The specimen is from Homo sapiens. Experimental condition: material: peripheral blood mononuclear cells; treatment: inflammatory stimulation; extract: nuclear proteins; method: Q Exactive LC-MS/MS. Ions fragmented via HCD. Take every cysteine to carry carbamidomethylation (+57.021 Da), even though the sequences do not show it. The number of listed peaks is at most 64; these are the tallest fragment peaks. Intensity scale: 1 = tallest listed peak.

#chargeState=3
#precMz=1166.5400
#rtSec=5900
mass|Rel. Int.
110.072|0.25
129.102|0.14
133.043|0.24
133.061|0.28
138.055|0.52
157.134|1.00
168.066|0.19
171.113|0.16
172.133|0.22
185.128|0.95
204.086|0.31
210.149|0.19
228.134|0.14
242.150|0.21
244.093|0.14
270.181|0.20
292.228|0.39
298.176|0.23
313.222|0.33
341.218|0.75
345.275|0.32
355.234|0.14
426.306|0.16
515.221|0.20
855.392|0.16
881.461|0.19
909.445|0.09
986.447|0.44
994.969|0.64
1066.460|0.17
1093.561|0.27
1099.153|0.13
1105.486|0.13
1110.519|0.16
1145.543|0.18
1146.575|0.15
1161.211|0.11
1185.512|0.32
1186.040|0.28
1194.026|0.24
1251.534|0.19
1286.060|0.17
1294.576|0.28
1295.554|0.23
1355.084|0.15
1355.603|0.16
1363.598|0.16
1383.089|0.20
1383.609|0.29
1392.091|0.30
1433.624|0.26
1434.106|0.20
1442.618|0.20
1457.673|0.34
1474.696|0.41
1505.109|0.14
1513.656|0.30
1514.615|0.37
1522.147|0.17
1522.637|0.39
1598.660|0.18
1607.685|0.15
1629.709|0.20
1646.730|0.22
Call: ALVGICTGHSN[+0.9840]PGEDARDGDAEEVRELGTVEEN - 75%; ALVGICTGHSNPGEDARDGDAEEVRELGTVEEN isolated at M+1 - 15%
Organism: Homo sapiens
Peak annotations (top candidate): 157.134 a(2)+; 185.128 b(2)+; 341.218 b(4)+; 994.969 y(18)++; 986.447 y(18)-NH3++; 1474.696 y(13)+; 1522.637 y(28)++; 1457.673 y(13)-NH3+; 313.222 a(4)+; 1185.512 y(22)-NH3++; 1392.091 y(26)++; 1513.656 y(28)-H2O++; 1383.609 y(26)-NH3++; 133.061 y(1)+; 1433.624 y(27)-H2O++; 110.072 imm(H); 1194.026 y(22)++; 133.043 imm(C(cam)); 1295.554 b(25)-H2O++; 1646.730 y(15)+; 1383.089 y(26)-H2O++; 1442.618 y(27)++; 270.181 LVG internal; 1629.709 y(15)-NH3+; 1434.106 y(27)-NH3++; 1251.534 y(23)++; 881.461 a(9)+; 1598.660 y(30)-H2O++; 1286.060 y(24)-H2O++; 171.113 GI internal; 1363.598 y(25)++; 1355.084 y(25)-NH3++; 1607.685 y(30)++; 244.093 y(2)-H2O+; 909.445 b(9)+